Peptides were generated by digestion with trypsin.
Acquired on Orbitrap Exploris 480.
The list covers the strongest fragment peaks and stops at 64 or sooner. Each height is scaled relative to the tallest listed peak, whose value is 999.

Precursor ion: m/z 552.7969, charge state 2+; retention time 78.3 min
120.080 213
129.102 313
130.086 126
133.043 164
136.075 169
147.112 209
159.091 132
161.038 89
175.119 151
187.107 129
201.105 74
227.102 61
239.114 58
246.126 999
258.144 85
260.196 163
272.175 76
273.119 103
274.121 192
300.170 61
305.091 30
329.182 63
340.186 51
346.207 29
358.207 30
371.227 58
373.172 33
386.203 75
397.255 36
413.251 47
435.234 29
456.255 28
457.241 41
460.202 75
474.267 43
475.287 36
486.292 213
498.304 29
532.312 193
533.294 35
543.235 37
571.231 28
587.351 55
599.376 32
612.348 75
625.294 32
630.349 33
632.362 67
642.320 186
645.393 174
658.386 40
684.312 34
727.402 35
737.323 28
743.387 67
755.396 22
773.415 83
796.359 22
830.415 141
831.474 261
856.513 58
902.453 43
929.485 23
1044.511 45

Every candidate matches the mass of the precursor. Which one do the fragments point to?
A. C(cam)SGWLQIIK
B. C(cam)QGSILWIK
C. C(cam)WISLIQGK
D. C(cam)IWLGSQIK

Selected: D, C(cam)IWLGSQIK. Matched b and y fragment ions: 3 for A, 2 for B, 4 for C and 8 for D.

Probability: 99%
Peak labels: y1 +K = 147.112, y2 +I = 260.196, y4 +SQ = 475.287, y5 +G = 532.312, y6 +L = 645.393, y7 +W = 831.474, b2 +C(cam)I = 274.121, b3 +W = 460.202, y1-18 = 129.102, y1-17 = 130.086, y3-17 = 371.227, y5-17(2+) = 258.144, a1 = 133.043, a2 = 246.126, IW-28 internal = 272.175, GSQ internal = 273.119, IW internal = 300.170, SQI internal = 329.182, LGSQ internal = 386.203, imm(W) = 159.091